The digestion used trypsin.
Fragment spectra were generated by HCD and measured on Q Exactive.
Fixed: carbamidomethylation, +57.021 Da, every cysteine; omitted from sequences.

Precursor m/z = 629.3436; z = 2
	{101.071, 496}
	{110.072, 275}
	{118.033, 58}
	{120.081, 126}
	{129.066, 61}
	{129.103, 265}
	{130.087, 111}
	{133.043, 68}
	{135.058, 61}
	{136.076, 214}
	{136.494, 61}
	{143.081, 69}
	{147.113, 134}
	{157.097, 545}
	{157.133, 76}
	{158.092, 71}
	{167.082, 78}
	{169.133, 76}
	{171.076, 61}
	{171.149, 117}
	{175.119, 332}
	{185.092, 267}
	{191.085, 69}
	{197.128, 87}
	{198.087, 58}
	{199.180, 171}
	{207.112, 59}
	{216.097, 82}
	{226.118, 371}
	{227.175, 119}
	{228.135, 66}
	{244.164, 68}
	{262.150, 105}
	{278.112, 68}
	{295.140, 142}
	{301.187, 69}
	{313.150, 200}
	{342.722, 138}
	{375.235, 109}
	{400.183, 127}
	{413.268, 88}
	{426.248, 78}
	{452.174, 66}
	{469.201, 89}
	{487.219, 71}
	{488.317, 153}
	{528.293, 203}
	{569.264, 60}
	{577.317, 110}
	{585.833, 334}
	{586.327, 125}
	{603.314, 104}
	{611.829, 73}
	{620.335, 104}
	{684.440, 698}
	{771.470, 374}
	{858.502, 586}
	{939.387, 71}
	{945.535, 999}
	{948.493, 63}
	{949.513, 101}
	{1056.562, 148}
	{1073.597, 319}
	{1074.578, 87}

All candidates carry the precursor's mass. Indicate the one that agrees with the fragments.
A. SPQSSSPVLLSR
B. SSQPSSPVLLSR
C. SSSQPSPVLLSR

SPQSSSPVLLSR (A). b and y ions matched to peaks: 15 for A, 11 for B and 9 for C.

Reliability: 99%
What each peak is: immonium Q at 101.071, a2 at 157.097, y1-NH3 at 158.092, b2-H2O at 167.082, internal-PV-CO at 169.133, y1 at 175.119, b2 at 185.092, internal-PV at 197.128, internal-QS-H2O at 198.087, internal-LL-CO at 199.180, internal-QS at 216.097, internal-PQ at 226.118, internal-LL at 227.175, y2 at 262.150, b3-H2O at 295.140, b3 at 313.150, y6++ at 342.722, y3 at 375.235, b4 at 400.183, b5-H2O at 469.201, b5 at 487.219, y4 at 488.317, y10-H2O++ at 528.293, y11-NH3++ at 577.317, y11++ at 585.833, parent-H2O++ at 620.335, y6 at 684.440, y7 at 771.470, y8 at 858.502, y9 at 945.535, y10-NH3 at 1056.562, y10 at 1073.597